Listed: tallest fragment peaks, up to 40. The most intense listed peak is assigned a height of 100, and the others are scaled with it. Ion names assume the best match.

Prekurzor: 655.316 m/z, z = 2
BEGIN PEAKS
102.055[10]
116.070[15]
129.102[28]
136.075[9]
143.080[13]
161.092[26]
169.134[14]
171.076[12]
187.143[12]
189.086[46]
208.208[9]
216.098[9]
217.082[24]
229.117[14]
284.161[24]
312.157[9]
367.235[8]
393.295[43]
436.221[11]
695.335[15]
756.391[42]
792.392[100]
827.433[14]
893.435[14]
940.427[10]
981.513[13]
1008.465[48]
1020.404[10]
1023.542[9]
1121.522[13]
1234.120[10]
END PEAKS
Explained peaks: y1-H2O 129.102 | a2 161.092 | b2-H2O 171.076 | b2 189.086 | int(DT) 217.082 | int(LD) 229.117 | b3-H2O 284.161 | y4 436.221 | y7 695.335 | y8 792.392 | y9 893.435 | y10 1008.465
Match: STLDTPSATMSAK
Match confidence: 0.99
Mods: none; Formula: C53H92N14O22S; Calculated mass: 1308.6231 Da; Explained intensity: 57%; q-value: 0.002; Source protein: Cyclin CCL1 (CCL1, P37366); Protein's organism: Saccharomyces cerevisiae; Order taken from the database: S1-T2, S7-T9, M10-K13

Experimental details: Taxonomy: Saccharomyces cerevisiae. Sample details: material: whole cell lysate, affinity pulldown eluate; medium: YPD; time: mid-exponential phase. The proteins were cleaved with trypsin. Instrument used: Q Exactive.